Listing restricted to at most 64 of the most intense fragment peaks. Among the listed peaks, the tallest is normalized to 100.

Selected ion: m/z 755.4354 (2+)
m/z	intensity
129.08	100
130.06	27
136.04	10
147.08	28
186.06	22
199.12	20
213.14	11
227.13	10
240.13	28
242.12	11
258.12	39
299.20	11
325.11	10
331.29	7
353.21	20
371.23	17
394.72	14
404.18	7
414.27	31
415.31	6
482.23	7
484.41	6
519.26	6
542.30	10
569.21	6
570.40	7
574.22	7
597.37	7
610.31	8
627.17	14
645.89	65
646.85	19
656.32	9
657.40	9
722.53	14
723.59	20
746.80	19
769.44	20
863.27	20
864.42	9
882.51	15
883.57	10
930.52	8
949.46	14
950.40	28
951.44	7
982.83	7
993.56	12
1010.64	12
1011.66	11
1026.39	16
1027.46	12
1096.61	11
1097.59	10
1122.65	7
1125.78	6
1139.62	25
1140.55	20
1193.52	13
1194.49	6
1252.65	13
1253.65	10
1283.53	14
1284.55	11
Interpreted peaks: {"y1-H2O": 129.08, "y1": 147.08, "b2-H2O": 240.13, "y2-H2O": 242.12, "b2": 258.12, "y3-H2O": 299.20, "b3-H2O": 353.21, "b3": 371.23, "y4": 414.27, "y4 iso1": 415.31, "b4-H2O": 482.23, "y5": 542.30, "y10++": 570.40, "b10++": 597.37, "b5-H2O": 610.31, "y6": 656.32, "y7": 769.44, "y8": 882.51, "y8 iso1": 883.57, "b8-H2O": 950.40, "y9-NH3": 993.56, "y9": 1010.64, "b9": 1096.61, "b9 iso1": 1097.59, "y10-NH3": 1122.65, "y10": 1139.62, "y10 iso1": 1140.55, "b10": 1193.52, "b10 iso1": 1194.49, "y11": 1252.65, "y11 iso1": 1253.65}
Matches:
#1 EQIEQLLNKPGLK (0.99)
Mods: none | Precursor mass error: +0.0 ppm | Cleavages seen: 10 of 12 | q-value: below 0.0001 | Order taken from the database: E1-Q2, G11-L12

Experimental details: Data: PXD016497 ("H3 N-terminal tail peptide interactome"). Sample organism: Xenopus laevis. Experimental condition: material: egg extract; extract: biotinylated H3.3 N-terminal tail peptide pull-down, streptavidin beads. The protein sample was treated with trypsin for digestion. Instrument: Orbitrap Fusion; fragmentation: HCD. MS2 resolution: low (0.5 m/z tolerance).